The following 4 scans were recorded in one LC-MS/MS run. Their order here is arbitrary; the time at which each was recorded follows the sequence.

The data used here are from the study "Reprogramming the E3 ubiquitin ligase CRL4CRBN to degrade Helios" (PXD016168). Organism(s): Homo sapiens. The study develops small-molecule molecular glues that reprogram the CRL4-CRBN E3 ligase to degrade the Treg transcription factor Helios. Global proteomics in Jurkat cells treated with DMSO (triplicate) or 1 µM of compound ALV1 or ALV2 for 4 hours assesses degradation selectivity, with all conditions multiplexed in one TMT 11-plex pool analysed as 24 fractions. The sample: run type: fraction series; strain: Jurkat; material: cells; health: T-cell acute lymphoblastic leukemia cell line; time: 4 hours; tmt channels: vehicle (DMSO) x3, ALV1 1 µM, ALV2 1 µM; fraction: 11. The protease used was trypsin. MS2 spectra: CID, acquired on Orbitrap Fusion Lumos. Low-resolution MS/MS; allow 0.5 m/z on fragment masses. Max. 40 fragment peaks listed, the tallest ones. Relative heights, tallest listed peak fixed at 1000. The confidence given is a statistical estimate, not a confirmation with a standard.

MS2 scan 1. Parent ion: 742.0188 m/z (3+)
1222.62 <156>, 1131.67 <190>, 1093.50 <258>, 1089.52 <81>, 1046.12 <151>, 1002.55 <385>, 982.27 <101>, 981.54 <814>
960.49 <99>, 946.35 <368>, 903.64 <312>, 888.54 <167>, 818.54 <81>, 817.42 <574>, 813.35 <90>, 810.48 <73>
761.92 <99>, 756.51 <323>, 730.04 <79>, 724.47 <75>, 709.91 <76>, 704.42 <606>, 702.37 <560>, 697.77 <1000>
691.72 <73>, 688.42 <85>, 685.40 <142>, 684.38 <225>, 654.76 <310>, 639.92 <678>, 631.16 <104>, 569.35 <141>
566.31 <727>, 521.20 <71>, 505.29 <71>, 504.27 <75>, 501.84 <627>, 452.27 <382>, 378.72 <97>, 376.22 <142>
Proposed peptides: {"(tmt)-GGPPFAFVEFEDPRDAED": "99%"}
Matched peaks: 452.27 [b7(2+)]; 501.84 [b8(2+)]; 566.31 [b9(2+)]; 631.16 [b10-18(2+)]; 639.92 [b10(2+)]; 684.38 [y6-18]; 702.37 [y6]; 704.42 [b11(2+)]; 756.51 [b6]; 810.48 [b13(2+)]; 817.42 [y7]; 818.54 [y7 M+1]; 888.54 [b14(2+)]; 903.64 [b7]; 946.35 [y8]; 960.49 [y17-18(2+)]; 981.54 [b16(2+)]; 1002.55 [b8]; 1046.12 [b17(2+)]; 1093.50 [y9]; 1131.67 [b9]; 1222.62 [y10]
Elution time: 177.2 minutes

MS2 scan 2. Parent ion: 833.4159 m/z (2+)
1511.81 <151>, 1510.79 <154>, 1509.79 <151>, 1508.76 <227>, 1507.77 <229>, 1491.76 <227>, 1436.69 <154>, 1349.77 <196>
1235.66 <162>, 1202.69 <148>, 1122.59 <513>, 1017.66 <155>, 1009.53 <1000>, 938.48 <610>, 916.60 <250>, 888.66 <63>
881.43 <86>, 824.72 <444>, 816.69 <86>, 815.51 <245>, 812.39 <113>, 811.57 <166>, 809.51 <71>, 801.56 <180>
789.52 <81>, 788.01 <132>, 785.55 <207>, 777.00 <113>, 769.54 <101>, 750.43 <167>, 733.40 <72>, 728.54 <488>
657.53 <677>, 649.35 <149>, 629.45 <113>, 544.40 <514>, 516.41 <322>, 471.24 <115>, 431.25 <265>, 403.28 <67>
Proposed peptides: {"(tmt)-SNLIAGMTGQC(cam)ER": "99%"}
Matched peaks: 403.28 [a2]; 431.25 [b2]; 516.41 [a3]; 544.40 [b3]; 629.45 [a4]; 649.35 [y5]; 657.53 [b4]; 728.54 [b5]; 733.40 [y6-17]; 750.43 [y6]; 785.55 [b6]; 824.72 [precursor-18(2+)]; 881.43 [y7]; 888.66 [a7]; 916.60 [b7]; 938.48 [y8]; 1009.53 [y9]; 1017.66 [b8]; 1122.59 [y10]; 1202.69 [b10]; 1235.66 [y11]; 1349.77 [y12]; 1491.76 [b12]
Elution time: 62.0 minutes

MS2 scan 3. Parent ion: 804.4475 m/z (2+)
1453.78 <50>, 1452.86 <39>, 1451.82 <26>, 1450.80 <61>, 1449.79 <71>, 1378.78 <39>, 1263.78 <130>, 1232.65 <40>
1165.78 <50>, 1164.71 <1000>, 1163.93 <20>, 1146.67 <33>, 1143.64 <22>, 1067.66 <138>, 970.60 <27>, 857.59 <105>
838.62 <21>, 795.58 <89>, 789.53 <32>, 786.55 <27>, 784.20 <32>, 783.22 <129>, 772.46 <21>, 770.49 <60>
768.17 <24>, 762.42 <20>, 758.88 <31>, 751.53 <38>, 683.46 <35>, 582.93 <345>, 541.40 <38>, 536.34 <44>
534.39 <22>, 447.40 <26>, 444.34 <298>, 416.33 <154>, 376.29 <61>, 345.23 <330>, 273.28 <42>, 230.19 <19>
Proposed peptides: {"(tmt)-DVPPLSSFC(cam)K(tmt)": "99%"}
Matched peaks: 345.23 [b1]; 376.29 [y1]; 416.33 [a2]; 444.34 [b2]; 534.39 [y7(2+)]; 536.34 [y2]; 541.40 [b3]; 582.93 [y8(2+)]; 683.46 [y3]; 751.53 [b5]; 770.49 [y4]; 795.58 [precursor-18(2+)]; 838.62 [b6]; 857.59 [y5]; 970.60 [y6]; 1067.66 [y7]; 1146.67 [y8-18]; 1164.71 [y8]; 1165.78 [y8 M+1]; 1232.65 [b9]; 1263.78 [y9]
Elution time: 117.2 minutes

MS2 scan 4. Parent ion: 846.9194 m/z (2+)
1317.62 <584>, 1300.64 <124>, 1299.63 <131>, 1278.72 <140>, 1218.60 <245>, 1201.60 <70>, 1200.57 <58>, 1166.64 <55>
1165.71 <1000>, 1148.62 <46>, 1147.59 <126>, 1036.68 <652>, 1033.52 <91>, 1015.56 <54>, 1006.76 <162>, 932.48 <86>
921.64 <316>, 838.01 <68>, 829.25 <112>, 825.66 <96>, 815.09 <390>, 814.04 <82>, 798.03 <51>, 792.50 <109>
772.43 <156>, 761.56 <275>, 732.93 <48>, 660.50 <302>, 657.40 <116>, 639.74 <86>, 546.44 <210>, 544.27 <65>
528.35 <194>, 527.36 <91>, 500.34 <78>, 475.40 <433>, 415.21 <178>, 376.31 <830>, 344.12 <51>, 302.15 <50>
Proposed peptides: {"LDDAIEDC(cam)TNAVK(tmt)": "99%"}
Matched peaks: 344.12 [b3]; 376.31 [y1]; 415.21 [b4]; 475.40 [y2]; 500.34 [a5]; 528.35 [b5]; 546.44 [y3]; 657.40 [b6]; 660.50 [y4]; 732.93 [y11(2+)]; 761.56 [y5]; 772.43 [b7]; 838.01 [precursor-18(2+)]; 921.64 [y6]; 932.48 [b8]; 1015.56 [b9-18]; 1033.52 [b9]; 1036.68 [y7]; 1147.59 [b10]; 1165.71 [y8]; 1166.64 [y8 M+1]; 1200.57 [b11-18]; 1201.60 [b11-17]; 1218.60 [b11]; 1278.72 [y9]; 1299.63 [b12-18]; 1317.62 [b12]
Elution time: 43.0 minutes